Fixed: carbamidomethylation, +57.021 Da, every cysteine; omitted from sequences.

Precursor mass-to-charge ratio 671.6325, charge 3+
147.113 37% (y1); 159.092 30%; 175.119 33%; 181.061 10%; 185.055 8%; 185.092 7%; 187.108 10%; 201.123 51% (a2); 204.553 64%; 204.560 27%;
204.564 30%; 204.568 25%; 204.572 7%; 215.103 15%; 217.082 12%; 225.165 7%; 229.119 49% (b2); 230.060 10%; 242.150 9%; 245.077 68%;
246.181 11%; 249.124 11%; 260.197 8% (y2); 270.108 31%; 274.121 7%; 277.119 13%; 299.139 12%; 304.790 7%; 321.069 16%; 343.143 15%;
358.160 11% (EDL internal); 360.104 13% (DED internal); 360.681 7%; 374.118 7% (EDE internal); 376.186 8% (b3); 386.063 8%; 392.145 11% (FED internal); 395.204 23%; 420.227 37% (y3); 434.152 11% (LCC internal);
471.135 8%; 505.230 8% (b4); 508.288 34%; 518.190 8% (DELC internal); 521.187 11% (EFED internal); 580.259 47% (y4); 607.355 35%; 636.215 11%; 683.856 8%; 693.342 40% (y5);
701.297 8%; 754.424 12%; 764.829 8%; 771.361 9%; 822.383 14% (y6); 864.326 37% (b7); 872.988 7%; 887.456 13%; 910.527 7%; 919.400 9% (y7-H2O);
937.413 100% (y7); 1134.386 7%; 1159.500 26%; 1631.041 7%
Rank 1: VEFEDEDLVDELCCIK, 0.99
Molecular formula: C85H133N19O33S2
Theoretical neutral mass: 2011.8755 Da
Precursor mass error: +0.1 ppm
Share of listed intensity explained: 41%
Measured neutral mass: 2011.876 Da
Order not shown by the fragments: V1-E2, D5-D7, L8-V9

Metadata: The protein sample was treated with trypsin for digestion. MS used: Q Exactive.